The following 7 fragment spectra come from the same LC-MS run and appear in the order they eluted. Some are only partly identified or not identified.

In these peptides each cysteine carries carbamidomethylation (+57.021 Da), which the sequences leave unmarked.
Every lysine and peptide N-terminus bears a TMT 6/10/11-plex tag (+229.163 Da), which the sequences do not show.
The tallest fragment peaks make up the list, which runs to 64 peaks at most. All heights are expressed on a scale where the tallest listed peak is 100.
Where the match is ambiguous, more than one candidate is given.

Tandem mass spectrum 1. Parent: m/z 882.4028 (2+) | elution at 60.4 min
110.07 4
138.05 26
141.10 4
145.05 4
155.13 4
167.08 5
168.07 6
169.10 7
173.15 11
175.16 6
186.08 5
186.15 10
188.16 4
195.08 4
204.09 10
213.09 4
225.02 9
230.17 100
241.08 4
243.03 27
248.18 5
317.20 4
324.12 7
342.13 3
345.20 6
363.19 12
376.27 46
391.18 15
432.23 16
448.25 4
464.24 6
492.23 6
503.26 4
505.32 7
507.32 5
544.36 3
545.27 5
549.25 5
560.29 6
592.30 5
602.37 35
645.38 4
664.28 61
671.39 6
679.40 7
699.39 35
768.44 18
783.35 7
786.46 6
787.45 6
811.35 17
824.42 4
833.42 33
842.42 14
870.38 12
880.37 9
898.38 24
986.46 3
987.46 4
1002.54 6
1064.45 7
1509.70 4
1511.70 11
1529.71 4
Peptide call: CTGDFSPS[+79.9663]PEK with an M+1 precursor (less likely, 30%); alternatively CTGDFS[+79.9663]PSPEK with an M+1 precursor (less likely, 15%); alternatively none of these (about even, 55%)
The doubt is over which residue is modified.
Marked peaks for the leading candidate:
110.07 4 n/a
138.05 26 n/a
141.10 4 n/a
145.05 4 n/a
155.13 4 n/a
167.08 5 n/a
168.07 6 n/a
169.10 7 n/a
173.15 11 n/a
175.16 6 n/a
186.08 5 n/a
186.15 10 n/a
188.16 4 n/a
195.08 4 n/a
204.09 10 n/a
213.09 4 n/a
225.02 9 n/a
230.17 100 intact tag
241.08 4 n/a
243.03 27 n/a
248.18 5 n/a
317.20 4 n/a
324.12 7 n/a
342.13 3 n/a
345.20 6 n/a
363.19 12 n/a
376.27 46 y1
391.18 15 n/a
432.23 16 n/a
448.25 4 n/a
464.24 6 n/a
492.23 6 n/a
503.26 4 n/a
505.32 7 y2
507.32 5 n/a
544.36 3 n/a
545.27 5 n/a
549.25 5 n/a
560.29 6 n/a
592.30 5 n/a
602.37 35 y3
645.38 4 n/a
664.28 61 n/a
671.39 6 y4-H3PO4
679.40 7 n/a
699.39 35 n/a
768.44 18 y5-H3PO4
783.35 7 n/a
786.46 6 n/a
787.45 6 n/a
811.35 17 n/a
824.42 4 n/a
833.42 33 n/a
842.42 14 n/a
870.38 12 n/a
880.37 9 n/a
898.38 24 n/a
986.46 3 n/a
987.46 4 n/a
1002.54 6 y7-H3PO4
1064.45 7 n/a
1509.70 4 n/a
1511.70 11 n/a
1529.71 4 n/a

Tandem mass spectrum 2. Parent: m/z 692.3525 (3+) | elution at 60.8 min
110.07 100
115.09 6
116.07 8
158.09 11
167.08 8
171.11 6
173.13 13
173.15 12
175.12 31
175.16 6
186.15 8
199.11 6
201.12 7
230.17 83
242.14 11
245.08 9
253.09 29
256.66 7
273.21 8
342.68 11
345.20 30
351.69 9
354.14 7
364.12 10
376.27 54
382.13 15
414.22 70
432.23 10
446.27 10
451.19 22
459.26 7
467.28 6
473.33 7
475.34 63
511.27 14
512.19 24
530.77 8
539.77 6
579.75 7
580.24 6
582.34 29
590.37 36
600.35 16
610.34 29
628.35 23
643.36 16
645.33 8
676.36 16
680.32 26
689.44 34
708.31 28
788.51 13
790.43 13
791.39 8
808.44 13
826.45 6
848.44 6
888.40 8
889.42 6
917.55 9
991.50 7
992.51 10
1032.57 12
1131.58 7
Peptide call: DS[+79.9663]PVPTHDEVVDVK (almost certain, 99%)
Modifications: phosphorylation on S2
From protein: Exophilin-5 (EXPH5, Q8NEV8)
Taxon: Homo sapiens
Order not fixed by the main ion series: P3-V4, P5-H7
Marked peaks:
110.07 100 immonium H
115.09 6 n/a
116.07 8 n/a
158.09 11 n/a
167.08 8 n/a
171.11 6 int PT-CO
173.13 13 n/a
173.15 12 n/a
175.12 31 n/a
175.16 6 n/a
186.15 8 n/a
199.11 6 int PT
201.12 7 n/a
230.17 83 intact tag
242.14 11 n/a
245.08 9 int DE
253.09 29 int HD
256.66 7 n/a
273.21 8 n/a
342.68 11 n/a
345.20 30 b1
351.69 9 n/a
354.14 7 int THD
364.12 10 int S[+79.9663]PV
376.27 54 y1
382.13 15 int HDE
414.22 70 b2-H3PO4
432.23 10 n/a
446.27 10 n/a
451.19 22 int PTHD
459.26 7 n/a
467.28 6 n/a
473.33 7 n/a
475.34 63 y2
511.27 14 b3-H3PO4
512.19 24 b2
530.77 8 b8-H3PO4++
539.77 6 n/a
579.75 7 b8++
580.24 6 int PTHDE
582.34 29 n/a
590.37 36 y3
600.35 16 n/a
610.34 29 b4-H3PO4
628.35 23 n/a
643.36 16 n/a
645.33 8 n/a
676.36 16 n/a
680.32 26 a4
689.44 34 y4
708.31 28 b4
788.51 13 y5
790.43 13 n/a
791.39 8 n/a
808.44 13 b6-H3PO4
826.45 6 n/a
848.44 6 n/a
888.40 8 b6-H2O
889.42 6 n/a
917.55 9 y6
991.50 7 n/a
992.51 10 n/a
1032.57 12 y7
1131.58 7 n/a

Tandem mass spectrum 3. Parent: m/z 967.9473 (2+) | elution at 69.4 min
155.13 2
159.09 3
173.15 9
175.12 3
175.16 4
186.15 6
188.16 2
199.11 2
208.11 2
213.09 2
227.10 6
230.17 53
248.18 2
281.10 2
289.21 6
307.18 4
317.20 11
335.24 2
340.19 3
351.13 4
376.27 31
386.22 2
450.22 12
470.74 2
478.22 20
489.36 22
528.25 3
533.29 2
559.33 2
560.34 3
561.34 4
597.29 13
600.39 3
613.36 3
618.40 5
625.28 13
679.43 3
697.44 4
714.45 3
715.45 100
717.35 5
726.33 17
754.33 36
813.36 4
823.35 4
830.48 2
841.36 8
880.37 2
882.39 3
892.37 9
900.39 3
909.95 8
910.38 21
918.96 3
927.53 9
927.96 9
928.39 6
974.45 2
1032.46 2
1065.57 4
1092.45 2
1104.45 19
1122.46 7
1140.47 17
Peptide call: SCFESS[+79.9663]PDPELK with an M+1 precursor (about even, 55%); alternatively SCFES[+79.9663]SPDPELK with an M+1 precursor (less likely, 20%); alternatively none of these (less likely, 25%)
The doubt is over which residue is modified.
Marked peaks for the leading candidate:
155.13 2 n/a
159.09 3 n/a
173.15 9 n/a
175.12 3 n/a
175.16 4 n/a
186.15 6 n/a
188.16 2 n/a
199.11 2 n/a
208.11 2 n/a
213.09 2 n/a
227.10 6 n/a
230.17 53 intact tag
248.18 2 n/a
281.10 2 n/a
289.21 6 a1
307.18 4 n/a
317.20 11 b1
335.24 2 n/a
340.19 3 int PEL
351.13 4 n/a
376.27 31 y1
386.22 2 n/a
450.22 12 n/a
470.74 2 n/a
478.22 20 n/a
489.36 22 y2
528.25 3 n/a
533.29 2 n/a
559.33 2 n/a
560.34 3 n/a
561.34 4 n/a
597.29 13 n/a
600.39 3 y3-H2O
613.36 3 n/a
618.40 5 y3
625.28 13 n/a
679.43 3 n/a
697.44 4 y4-H2O
714.45 3 n/a
715.45 100 y4
717.35 5 n/a
726.33 17 n/a
754.33 36 n/a
813.36 4 n/a
823.35 4 n/a
830.48 2 y5
841.36 8 n/a
880.37 2 n/a
882.39 3 n/a
892.37 9 n/a
900.39 3 n/a
909.95 8 n/a
910.38 21 n/a
918.96 3 n/a
927.53 9 y6
927.96 9 n/a
928.39 6 n/a
974.45 2 n/a
1032.46 2 n/a
1065.57 4 n/a
1092.45 2 n/a
1104.45 19 n/a
1122.46 7 n/a
1140.47 17 n/a

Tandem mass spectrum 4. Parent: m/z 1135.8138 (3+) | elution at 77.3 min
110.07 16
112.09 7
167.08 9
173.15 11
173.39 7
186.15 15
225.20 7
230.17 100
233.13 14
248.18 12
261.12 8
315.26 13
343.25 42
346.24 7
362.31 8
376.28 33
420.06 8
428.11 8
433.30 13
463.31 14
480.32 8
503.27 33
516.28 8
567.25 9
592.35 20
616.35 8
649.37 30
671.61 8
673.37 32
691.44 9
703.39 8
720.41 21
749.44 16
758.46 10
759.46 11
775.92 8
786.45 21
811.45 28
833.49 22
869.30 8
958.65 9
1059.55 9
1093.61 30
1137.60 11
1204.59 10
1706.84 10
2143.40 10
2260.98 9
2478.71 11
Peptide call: LPQQDHT[+79.9663]TTT[+79.9663]DS[+79.9663]EMEEPYLQESK (less likely, 15%); alternatively LPQQDHT[+79.9663]TT[+79.9663]TDS[+79.9663]EMEEPYLQESK (less likely, 15%); alternatively LPQQDHT[+79.9663]T[+79.9663]TTDS[+79.9663]EMEEPYLQESK (less likely, 15%); alternatively LPQQDHT[+79.9663]TT[+79.9663]T[+79.9663]DSEMEEPYLQESK (less likely, 15%); alternatively none of these (about even, 40%)
The doubt is over which residue is modified.
Marked peaks for the leading candidate:
110.07 16 immonium H
112.09 7 n/a
167.08 9 n/a
173.15 11 n/a
173.39 7 n/a
186.15 15 n/a
225.20 7 n/a
230.17 100 intact tag
233.13 14 n/a
248.18 12 n/a
261.12 8 n/a
315.26 13 a1
343.25 42 b1
346.24 7 n/a
362.31 8 n/a
376.28 33 y1
420.06 8 n/a
428.11 8 n/a
433.30 13 n/a
463.31 14 y2
480.32 8 n/a
503.27 33 n/a
516.28 8 b7-H3PO4++
567.25 9 n/a
592.35 20 y3
616.35 8 n/a
649.37 30 n/a
671.61 8 n/a
673.37 32 n/a
691.44 9 n/a
703.39 8 y4-NH3
720.41 21 y4
749.44 16 n/a
758.46 10 n/a
759.46 11 n/a
775.92 8 n/a
786.45 21 n/a
811.45 28 b5
833.49 22 y5
869.30 8 n/a
958.65 9 n/a
1059.55 9 n/a
1093.61 30 y7
1137.60 11 n/a
1204.59 10 n/a
1706.84 10 n/a
2143.40 10 n/a
2260.98 9 n/a
2478.71 11 n/a

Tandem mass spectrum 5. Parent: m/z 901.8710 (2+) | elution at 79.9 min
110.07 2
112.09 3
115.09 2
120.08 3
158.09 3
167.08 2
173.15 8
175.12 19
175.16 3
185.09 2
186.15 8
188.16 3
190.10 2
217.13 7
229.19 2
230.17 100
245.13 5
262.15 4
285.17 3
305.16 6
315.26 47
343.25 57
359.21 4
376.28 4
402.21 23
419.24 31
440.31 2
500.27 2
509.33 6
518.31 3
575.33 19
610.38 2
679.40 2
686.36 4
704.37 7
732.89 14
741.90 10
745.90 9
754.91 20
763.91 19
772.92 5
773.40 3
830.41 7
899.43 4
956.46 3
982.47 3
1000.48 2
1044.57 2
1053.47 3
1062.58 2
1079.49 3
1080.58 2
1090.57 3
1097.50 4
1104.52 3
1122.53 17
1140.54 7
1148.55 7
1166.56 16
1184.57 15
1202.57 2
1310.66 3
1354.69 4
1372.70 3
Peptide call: LPS[+79.9663]TS[+79.9663]GS[+79.9663]EGVPFR (highly likely, 90%); alternatively LPST[+79.9663]S[+79.9663]GS[+79.9663]EGVPFR (less likely, 5%)
The doubt is over which residue is modified.
Modifications: phosphorylation on S3, phosphorylation on S5 and phosphorylation on S7
From protein: Ephrin type-A receptor 2 (EPHA2, P29317)
Taxon: Homo sapiens
Order not fixed by the main ion series: S3-S7, P11-F12
Marked peaks for the leading candidate:
110.07 2 n/a
112.09 3 immonium R-NH3
115.09 2 n/a
120.08 3 immonium F
158.09 3 y1-NH3
167.08 2 n/a
173.15 8 n/a
175.12 19 y1
175.16 3 n/a
185.09 2 n/a
186.15 8 n/a
188.16 3 n/a
190.10 2 n/a
217.13 7 int PF-CO
229.19 2 n/a
230.17 100 intact tag
245.13 5 int PF
262.15 4 n/a
285.17 3 n/a
305.16 6 y2-NH3
315.26 47 a1
343.25 57 b1
359.21 4 n/a
376.28 4 n/a
402.21 23 y3-NH3
419.24 31 y3
440.31 2 b2
500.27 2 n/a
509.33 6 b3-H3PO4
518.31 3 y4
575.33 19 y5
610.38 2 b4-H3PO4
679.40 2 n/a
686.36 4 y6-H2O
704.37 7 y6
732.89 14 n/a
741.90 10 n/a
745.90 9 n/a
754.91 20 n/a
763.91 19 n/a
772.92 5 n/a
773.40 3 y7-H3PO4
830.41 7 y8-H3PO4
899.43 4 n/a
956.46 3 n/a
982.47 3 n/a
1000.48 2 n/a
1044.57 2 n/a
1053.47 3 n/a
1062.58 2 n/a
1079.49 3 n/a
1080.58 2 n/a
1090.57 3 n/a
1097.50 4 n/a
1104.52 3 n/a
1122.53 17 n/a
1140.54 7 n/a
1148.55 7 n/a
1166.56 16 n/a
1184.57 15 n/a
1202.57 2 n/a
1310.66 3 n/a
1354.69 4 n/a
1372.70 3 n/a

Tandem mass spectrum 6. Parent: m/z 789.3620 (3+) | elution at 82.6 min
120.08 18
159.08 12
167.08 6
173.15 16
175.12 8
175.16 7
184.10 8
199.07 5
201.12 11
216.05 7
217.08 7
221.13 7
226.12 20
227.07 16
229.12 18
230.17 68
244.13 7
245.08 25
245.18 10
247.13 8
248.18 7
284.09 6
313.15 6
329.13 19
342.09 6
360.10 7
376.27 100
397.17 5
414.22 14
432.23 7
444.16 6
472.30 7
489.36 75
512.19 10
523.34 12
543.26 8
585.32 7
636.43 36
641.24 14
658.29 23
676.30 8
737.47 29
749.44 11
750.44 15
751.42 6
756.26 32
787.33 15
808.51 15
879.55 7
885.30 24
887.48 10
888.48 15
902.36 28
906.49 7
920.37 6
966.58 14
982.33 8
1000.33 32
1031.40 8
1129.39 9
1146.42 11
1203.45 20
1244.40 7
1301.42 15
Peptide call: S[+79.9663]DEDEDEDGVSAATFLK (almost certain, 99%)
Modifications: phosphorylation on S1
Order not fixed by the main ion series: E7-D8
Marked peaks:
120.08 18 immonium F
159.08 12 int SA
167.08 6 n/a
173.15 16 n/a
175.12 8 n/a
175.16 7 n/a
184.10 8 n/a
199.07 5 n/a
201.12 11 n/a
216.05 7 n/a
217.08 7 int DE-CO
221.13 7 n/a
226.12 20 int GVS-H2O
227.07 16 int DE-H2O
229.12 18 n/a
230.17 68 intact tag
244.13 7 int GVS
245.08 25 int DE
245.18 10 y2++
247.13 8 n/a
248.18 7 n/a
284.09 6 n/a
313.15 6 n/a
329.13 19 n/a
342.09 6 int DED-H2O
360.10 7 int DED
376.27 100 y1
397.17 5 b1
414.22 14 b2-H3PO4
432.23 7 n/a
444.16 6 n/a
472.30 7 n/a
489.36 75 y2
512.19 10 b2
523.34 12 n/a
543.26 8 b3-H3PO4
585.32 7 n/a
636.43 36 y3
641.24 14 b3
658.29 23 b4-H3PO4
676.30 8 n/a
737.47 29 y4
749.44 11 n/a
750.44 15 n/a
751.42 6 n/a
756.26 32 b4
787.33 15 b5-H3PO4
808.51 15 y5
879.55 7 y6
885.30 24 b5
887.48 10 n/a
888.48 15 n/a
902.36 28 b6-H3PO4
906.49 7 n/a
920.37 6 n/a
966.58 14 y7
982.33 8 b6-H2O
1000.33 32 b6
1031.40 8 b7-H3PO4
1129.39 9 n/a
1146.42 11 b8-H3PO4
1203.45 20 b9-H3PO4
1244.40 7 b8
1301.42 15 b9

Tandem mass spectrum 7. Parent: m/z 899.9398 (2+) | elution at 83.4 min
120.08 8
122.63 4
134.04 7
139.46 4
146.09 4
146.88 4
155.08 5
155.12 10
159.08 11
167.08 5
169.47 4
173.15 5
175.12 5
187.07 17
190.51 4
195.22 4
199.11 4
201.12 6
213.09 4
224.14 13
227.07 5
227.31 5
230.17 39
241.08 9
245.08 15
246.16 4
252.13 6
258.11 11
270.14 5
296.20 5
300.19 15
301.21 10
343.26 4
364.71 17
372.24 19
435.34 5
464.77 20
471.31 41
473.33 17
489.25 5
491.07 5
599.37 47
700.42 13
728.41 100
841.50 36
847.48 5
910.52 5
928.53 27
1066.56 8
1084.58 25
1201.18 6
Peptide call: AAVQELSSS[+79.9663]ILAGED (more likely than not, 70%); alternatively AAVQELSS[+79.9663]SILAGED (less likely, 30%)
The doubt is over which residue is modified.
From protein: Presenilin-1 (PSEN1, P49768)
Taxon: Homo sapiens
Marked peaks for the leading candidate:
120.08 8 n/a
122.63 4 n/a
134.04 7 y1
139.46 4 n/a
146.09 4 n/a
146.88 4 n/a
155.08 5 n/a
155.12 10 n/a
159.08 11 int GE-CO
167.08 5 n/a
169.47 4 n/a
173.15 5 n/a
175.12 5 n/a
187.07 17 int GE
190.51 4 n/a
195.22 4 n/a
199.11 4 n/a
201.12 6 int LS
213.09 4 n/a
224.14 13 n/a
227.07 5 n/a
227.31 5 n/a
230.17 39 intact tag
241.08 9 n/a
245.08 15 y2-H2O
246.16 4 n/a
252.13 6 n/a
258.11 11 int QE
270.14 5 n/a
296.20 5 n/a
300.19 15 n/a
301.21 10 b1
343.26 4 n/a
364.71 17 n/a
372.24 19 b2
435.34 5 n/a
464.77 20 n/a
471.31 41 b3
473.33 17 n/a
489.25 5 n/a
491.07 5 n/a
599.37 47 b4
700.42 13 a5
728.41 100 b5
841.50 36 b6
847.48 5 n/a
910.52 5 b7-H2O
928.53 27 b7
1066.56 8 n/a
1084.58 25 b9-H3PO4
1201.18 6 n/a

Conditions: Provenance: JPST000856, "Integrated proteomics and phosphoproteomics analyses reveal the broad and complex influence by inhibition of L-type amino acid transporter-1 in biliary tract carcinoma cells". The sample under study is from Homo sapiens. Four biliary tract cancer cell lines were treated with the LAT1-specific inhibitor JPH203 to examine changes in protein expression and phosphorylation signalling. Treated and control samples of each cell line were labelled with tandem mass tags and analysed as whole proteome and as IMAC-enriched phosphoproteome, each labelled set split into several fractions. Recorded for this sample: strain: HuCCT1; material: biliary tract cancer cells; extract: IMAC phosphopeptide enrichment. Proteins were proteolysed with trypsin. The spectra were recorded on Q Exactive.